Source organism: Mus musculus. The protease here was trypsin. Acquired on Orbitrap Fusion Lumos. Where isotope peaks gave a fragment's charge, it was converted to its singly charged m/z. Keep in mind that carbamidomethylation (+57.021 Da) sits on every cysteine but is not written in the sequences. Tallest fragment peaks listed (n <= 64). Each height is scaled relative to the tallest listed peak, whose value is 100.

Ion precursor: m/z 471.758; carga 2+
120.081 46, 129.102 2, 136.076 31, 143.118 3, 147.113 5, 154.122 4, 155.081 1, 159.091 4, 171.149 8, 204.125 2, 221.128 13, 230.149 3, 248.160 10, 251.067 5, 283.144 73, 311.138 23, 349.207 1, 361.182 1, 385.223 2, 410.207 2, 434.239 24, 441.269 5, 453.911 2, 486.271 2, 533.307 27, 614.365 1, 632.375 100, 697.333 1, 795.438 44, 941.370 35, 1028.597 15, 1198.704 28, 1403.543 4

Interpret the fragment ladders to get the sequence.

Precursor neutral mass is 941.501 Da (m/z 471.758, charge state 2+).

From the C-terminus, the y series, with water plus one proton (19.018) as its origin:
y1 147.113: +128.095 = K
y2 248.160: +101.047 = T
y3 434.239: +186.079 = W
y4 533.307: +99.068 = V
y5 632.375: +99.068 = V
y6 795.438: +163.063 = Y
From the final y ion to the whole peptide (MH+): 147.07 = F

b-ion ladder, read starting at the N-terminus, from a single proton (1.007):
b2 311.138: +310.131 = perhaps F + Y (order unknown)
b3 410.207: +99.069 = V

Peptide match FYVVWTK; calc. mass 941.501 Da.

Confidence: firm
Peaks accounted for:
m/z 147.113: y1+
m/z 248.160: y2+
m/z 434.239: y3+
m/z 533.307: y4+
m/z 632.375: y5+
m/z 795.438: y6+
m/z 311.138: b2+
m/z 410.207: b3+
m/z 129.102: y1-H2O+
m/z 230.149: y2-H2O+
m/z 614.365: y5-H2O+
m/z 283.144: a2+
m/z 385.223: int VVW
m/z 486.271: int VVWT
m/z 120.081: Imm-F
m/z 136.076: Imm-Y
m/z 159.091: Imm-W